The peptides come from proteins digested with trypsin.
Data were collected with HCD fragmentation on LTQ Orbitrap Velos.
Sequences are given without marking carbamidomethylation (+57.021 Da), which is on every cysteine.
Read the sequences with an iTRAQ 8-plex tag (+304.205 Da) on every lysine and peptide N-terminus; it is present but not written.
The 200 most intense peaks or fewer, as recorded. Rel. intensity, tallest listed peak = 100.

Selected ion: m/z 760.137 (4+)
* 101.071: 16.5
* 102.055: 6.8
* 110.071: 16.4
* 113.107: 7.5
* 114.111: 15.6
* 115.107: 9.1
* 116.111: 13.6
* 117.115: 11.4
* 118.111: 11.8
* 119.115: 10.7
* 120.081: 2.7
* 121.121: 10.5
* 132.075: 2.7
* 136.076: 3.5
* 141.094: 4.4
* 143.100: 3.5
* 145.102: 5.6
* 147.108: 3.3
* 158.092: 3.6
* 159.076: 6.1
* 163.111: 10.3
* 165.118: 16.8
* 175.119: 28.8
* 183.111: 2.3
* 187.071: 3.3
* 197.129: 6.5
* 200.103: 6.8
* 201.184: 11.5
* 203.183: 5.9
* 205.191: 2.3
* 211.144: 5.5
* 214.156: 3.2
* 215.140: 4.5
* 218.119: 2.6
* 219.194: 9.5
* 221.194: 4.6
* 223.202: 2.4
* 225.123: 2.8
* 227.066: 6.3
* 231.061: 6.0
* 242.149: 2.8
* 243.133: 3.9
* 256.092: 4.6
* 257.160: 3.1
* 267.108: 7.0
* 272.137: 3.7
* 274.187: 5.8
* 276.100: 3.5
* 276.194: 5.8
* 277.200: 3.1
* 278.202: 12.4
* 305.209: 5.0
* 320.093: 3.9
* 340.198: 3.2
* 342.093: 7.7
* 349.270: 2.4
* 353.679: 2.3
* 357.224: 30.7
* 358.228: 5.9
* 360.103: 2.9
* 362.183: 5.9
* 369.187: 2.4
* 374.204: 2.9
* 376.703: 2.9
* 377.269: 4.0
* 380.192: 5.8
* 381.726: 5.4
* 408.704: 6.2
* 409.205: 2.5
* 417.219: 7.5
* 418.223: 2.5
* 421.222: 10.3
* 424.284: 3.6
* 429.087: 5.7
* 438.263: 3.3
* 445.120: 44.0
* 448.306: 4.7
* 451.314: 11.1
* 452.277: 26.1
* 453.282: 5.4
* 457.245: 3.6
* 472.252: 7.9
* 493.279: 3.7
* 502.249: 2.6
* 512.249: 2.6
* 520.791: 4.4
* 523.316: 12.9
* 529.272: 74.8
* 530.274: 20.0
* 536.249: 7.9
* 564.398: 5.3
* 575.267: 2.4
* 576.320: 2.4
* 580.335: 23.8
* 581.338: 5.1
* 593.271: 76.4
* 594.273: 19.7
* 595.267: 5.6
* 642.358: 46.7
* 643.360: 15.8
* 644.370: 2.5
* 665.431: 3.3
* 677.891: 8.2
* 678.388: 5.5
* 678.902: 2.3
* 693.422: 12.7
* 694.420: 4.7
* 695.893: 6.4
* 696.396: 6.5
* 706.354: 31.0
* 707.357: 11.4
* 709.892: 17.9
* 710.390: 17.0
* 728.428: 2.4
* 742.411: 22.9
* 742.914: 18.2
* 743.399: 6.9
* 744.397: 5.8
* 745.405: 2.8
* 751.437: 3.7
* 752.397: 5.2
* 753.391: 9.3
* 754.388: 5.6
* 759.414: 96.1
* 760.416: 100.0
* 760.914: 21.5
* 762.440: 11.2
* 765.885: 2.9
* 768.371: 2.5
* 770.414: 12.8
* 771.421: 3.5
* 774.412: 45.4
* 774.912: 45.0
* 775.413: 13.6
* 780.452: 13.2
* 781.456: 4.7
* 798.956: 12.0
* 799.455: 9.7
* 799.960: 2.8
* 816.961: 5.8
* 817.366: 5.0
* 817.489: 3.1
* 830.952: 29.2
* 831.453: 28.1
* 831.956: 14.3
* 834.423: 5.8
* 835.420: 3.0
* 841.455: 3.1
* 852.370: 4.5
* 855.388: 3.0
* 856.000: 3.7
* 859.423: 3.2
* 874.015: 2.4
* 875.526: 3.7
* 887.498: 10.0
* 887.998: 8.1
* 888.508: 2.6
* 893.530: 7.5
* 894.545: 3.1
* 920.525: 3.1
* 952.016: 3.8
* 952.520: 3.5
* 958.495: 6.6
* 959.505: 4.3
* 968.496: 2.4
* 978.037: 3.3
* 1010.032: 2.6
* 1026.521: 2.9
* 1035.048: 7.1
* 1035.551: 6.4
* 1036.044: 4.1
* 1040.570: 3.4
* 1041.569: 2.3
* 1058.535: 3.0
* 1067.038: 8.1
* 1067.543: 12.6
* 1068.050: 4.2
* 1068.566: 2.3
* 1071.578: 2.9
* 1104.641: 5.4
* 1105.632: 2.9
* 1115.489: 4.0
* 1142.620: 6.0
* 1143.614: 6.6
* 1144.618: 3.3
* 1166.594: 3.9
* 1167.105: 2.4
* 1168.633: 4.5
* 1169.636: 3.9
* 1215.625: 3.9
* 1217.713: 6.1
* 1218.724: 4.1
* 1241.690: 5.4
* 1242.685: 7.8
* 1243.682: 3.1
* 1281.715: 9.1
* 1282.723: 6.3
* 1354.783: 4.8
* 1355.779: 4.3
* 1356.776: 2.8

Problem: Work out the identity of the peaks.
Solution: 175.119 y1 +R, 274.187 y2 +V, 421.222 y3 +M[Oxidation], 536.249 y4 +D, 593.271 y5 +G, 706.354 y6 +L, 353.679 y6^2+, 452.277 b1 +F, 523.316 b2 +A, 580.335 b3 +G, 693.422 b4 +L, 780.452 b5 +S, 893.530 b6 +L, 1040.570 b7 +M[Oxidation], 1168.633 b8 +Q, 1281.715 b9 +L, 709.892 b10^2+ +H, 774.412 b11^2+ +E, 830.952 b12^2+ +L, 887.498 b13^2+ +L, 952.016 b14^2+ +E, 1067.038 b16^2+ +DD, 1166.594 b18^2+ +AQ, 158.092 y1-NH3, 257.160 y2-NH3, 357.224 y3-CH4SO, 472.252 y4-CH4SO, 529.272 y5-CH4SO, 575.267 y5-H2O, 642.358 y6-CH4SO, 770.414 y7-CH4SO, 408.704 y7-H2O^2+, 841.455 y8-CH4SO, 762.440 b5-H2O, 875.526 b6-H2O, 1104.641 b8-CH4SO, 1217.713 b9-CH4SO, 1354.783 b10-CH4SO, 1058.535 b16-NH3^2+, 424.284 a1, 665.431 a4, 159.076 int. DA-CO, 187.071 int. DA, 200.103 int. AQ, 214.156 int. QL-CO, 215.140 int. EL-CO, 225.123 int. EL-H2O, 231.061 int. DD, 242.149 int. QL, 243.133 int. EL, 267.108 int. HE, 276.100 int. M[Oxidation]Q, 320.093 int. GDM[Oxidation], 342.093 int. EDD-H2O, 360.103 int. EDD, 362.183 int. LHE-H2O, 380.192 int. LHE, 493.279 int. LHEL, 101.071 imm. Q, 102.055 imm. E, 110.071 imm. H, 305.209 tag ion, 113.107 reporter ion, 114.111 reporter ion, 115.107 reporter ion, 116.111 reporter ion, 117.115 reporter ion, 118.111 reporter ion, 119.115 reporter ion, 121.121 reporter ion, 358.228 y3-CH4SO iso1, 409.205 y7-H2O^2+ iso1, 453.282 b1 iso1, 530.274 y5-CH4SO iso1, 581.338 b3 iso1, 594.273 y5 iso1, 595.267 y5 iso2, 643.360 y6-CH4SO iso1, 644.370 y6-CH4SO iso2, 694.420 b4 iso1, 707.357 y6 iso1, 710.390 b10^2+ iso1, 771.421 y7-CH4SO iso1, 774.912 b11^2+ iso1, 775.413 b11^2+ iso2, 781.456 b5 iso1, 831.453 b12^2+ iso1, 831.956 b12^2+ iso2, 887.998 b13^2+ iso1, 888.508 b13^2+ iso2, 894.545 b6 iso1, 952.520 b14^2+ iso1, 1041.569 b7 iso1, 1067.543 b16^2+ iso1, 1068.050 b16^2+ iso2, 1068.566 b16^2+ iso3, 1105.632 b8-CH4SO iso1, 1167.105 b18^2+ iso1, 1169.636 b8 iso1, 1218.724 b9-CH4SO iso1, 1282.723 b9 iso1, 1355.779 b10-CH4SO iso1, 1356.776 b10-CH4SO iso2

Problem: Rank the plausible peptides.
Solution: {"FAGLSLM[Oxidation]QLHELLEDDAQLGDM[Oxidation]VR": "secure"}

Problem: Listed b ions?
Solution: b1, b2, b3, b4, b5, b6, b7, b8, b9, b10, b11, b12, b13, b14, b16 and b18.